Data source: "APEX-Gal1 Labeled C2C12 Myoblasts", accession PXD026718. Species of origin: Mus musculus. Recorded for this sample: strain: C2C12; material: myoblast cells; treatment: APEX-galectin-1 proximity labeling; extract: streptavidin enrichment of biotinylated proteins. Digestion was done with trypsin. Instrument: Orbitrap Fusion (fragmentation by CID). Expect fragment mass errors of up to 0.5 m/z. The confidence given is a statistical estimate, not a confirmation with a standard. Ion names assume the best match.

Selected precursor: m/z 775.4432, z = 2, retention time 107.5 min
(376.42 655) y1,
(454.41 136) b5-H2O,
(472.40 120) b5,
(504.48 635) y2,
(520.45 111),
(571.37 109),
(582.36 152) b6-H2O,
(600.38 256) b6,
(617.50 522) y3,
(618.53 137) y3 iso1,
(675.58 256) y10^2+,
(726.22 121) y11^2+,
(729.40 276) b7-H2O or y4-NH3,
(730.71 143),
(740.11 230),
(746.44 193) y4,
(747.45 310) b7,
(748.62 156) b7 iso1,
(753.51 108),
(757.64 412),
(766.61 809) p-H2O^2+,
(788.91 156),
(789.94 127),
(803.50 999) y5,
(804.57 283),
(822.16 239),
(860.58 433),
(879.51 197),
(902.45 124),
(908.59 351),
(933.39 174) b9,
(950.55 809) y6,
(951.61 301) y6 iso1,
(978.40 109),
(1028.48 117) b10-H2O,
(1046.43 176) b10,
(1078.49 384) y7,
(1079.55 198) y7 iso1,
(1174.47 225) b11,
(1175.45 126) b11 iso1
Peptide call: VTGTLQFGELQK(+229.16), probability 99%
PTMs: a TMT 6/10/11-plex tag on K12; Calculated mass: 1548.8714 Da; Precursor mass error: +0.3 ppm; Intensity explained: 72%; Bonds covered: 9 of 11; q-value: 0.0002; Taxon: Mus musculus; Measured neutral mass: 1548.872 Da